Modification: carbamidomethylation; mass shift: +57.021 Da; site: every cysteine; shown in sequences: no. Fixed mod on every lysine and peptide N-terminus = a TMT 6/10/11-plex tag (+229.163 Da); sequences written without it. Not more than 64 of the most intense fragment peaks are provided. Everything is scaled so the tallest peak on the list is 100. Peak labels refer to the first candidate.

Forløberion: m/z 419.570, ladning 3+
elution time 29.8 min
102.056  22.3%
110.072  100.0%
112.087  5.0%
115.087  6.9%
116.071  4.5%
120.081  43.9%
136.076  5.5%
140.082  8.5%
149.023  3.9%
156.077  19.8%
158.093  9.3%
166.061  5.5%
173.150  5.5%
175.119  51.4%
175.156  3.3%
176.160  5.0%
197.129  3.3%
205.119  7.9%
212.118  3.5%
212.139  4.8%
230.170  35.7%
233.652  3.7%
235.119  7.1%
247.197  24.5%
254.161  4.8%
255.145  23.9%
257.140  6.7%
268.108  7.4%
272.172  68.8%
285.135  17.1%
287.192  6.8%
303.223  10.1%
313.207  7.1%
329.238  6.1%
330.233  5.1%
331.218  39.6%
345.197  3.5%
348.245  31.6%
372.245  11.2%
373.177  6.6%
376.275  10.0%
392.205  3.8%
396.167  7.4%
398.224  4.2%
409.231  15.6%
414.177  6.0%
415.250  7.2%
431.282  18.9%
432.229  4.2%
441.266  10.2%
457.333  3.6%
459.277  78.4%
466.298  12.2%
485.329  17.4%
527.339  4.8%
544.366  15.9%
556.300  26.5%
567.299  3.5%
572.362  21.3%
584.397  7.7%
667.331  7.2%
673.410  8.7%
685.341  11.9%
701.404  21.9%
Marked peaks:
imm. E 102.056
imm. H 110.072
imm. R-NH3 112.087
imm. F 120.081
y1-NH3 158.093
y1 175.119
y3^2+ 205.119
tag ion 230.170
int. HP 235.119
y2-H2O 254.161
y2-NH3 255.145
int. FH-CO 257.140
y2 272.172
int. FH 285.135
a1 303.223
b1 331.218
y3-NH3 392.205
int. EFH-H2O 396.167
y3 409.231
int. EFH 414.177
a2 431.282
b2-H2O 441.266
b2 459.277
a3 544.366
y4 556.300
b3 572.362
y5-H2O 667.331
a4 673.410
y5 685.341
b4 701.404
Peptide: TQLEFHPR, near certain, 99%
Modifications: only the fixed ones; Calculated mass: 1255.6876 Da; Bond coverage: 7 of 7; From protein: Mitochondrial dynamics protein MID49 (Mief2, Q5NCS9); Protein positions: 228-235; Species: Mus musculus; Neutral mass: 1255.688 Da; Residues the ladder does not order: none

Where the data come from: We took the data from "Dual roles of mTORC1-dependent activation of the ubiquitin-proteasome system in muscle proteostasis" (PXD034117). Organism: Mus musculus. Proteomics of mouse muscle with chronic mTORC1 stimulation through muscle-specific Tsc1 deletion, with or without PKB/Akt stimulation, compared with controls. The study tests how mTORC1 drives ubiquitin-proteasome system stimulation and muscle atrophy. Sample details: material: skeletal muscle. Peptides were generated by digestion with trypsin. Spectrometer: Q Exactive HF.